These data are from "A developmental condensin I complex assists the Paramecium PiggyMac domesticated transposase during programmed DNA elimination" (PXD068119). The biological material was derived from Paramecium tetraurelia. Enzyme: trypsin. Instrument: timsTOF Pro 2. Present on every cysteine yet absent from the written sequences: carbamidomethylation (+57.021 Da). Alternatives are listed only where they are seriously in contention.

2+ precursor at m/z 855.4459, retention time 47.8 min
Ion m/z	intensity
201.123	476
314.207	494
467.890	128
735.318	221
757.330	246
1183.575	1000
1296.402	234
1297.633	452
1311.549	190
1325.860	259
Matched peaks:
1183.58,y10+
1297.63,y11+
201.12,b2+
314.21,b3+
Top hit: SILVNPEVDCSHLVK
Confidence: good
PTMs: only the fixed ones; Molecular formula: C74H124N20O24S; Intensity explained: 65%; Backbone bonds with an ion: 4 of 14; Neutral mass: 1708.877 Da